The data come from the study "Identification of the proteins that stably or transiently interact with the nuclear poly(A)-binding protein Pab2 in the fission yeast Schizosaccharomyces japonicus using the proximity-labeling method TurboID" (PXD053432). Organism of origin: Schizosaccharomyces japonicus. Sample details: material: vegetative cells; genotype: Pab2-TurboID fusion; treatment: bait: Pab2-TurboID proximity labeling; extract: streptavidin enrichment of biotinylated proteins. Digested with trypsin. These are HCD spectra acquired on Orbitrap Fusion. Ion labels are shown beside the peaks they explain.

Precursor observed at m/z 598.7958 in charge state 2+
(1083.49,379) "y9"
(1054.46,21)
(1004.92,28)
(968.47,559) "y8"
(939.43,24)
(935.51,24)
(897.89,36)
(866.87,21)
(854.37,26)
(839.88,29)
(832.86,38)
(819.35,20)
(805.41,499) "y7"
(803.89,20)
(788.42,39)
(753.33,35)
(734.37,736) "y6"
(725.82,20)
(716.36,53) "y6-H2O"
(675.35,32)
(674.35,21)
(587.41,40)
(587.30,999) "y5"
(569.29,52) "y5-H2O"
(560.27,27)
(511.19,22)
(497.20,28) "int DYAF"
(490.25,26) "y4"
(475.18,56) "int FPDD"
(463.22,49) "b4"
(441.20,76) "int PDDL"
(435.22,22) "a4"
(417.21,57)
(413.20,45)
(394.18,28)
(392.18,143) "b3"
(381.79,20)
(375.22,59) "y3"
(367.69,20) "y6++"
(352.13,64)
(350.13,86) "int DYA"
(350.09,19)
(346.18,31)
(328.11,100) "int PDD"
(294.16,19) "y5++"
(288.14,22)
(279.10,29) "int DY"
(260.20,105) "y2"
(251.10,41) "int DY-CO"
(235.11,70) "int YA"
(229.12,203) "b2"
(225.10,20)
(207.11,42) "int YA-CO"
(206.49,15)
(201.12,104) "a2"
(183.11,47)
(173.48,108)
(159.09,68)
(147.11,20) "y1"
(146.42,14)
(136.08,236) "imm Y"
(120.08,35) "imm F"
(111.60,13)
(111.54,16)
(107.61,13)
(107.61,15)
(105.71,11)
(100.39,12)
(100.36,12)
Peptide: IDYAFPDDLK, probability 0.99
PTMs: none | Theoretical neutral mass: 1195.5761 Da | Precursor mass error: +0.8 ppm | Share of listed intensity explained: 81% | Bonds covered: 9 of 9 | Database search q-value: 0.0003 | Protein: Translation elongation factor EF-1 gamma subunit (SJAG_02017, B6JZH7) | Order taken from the database: none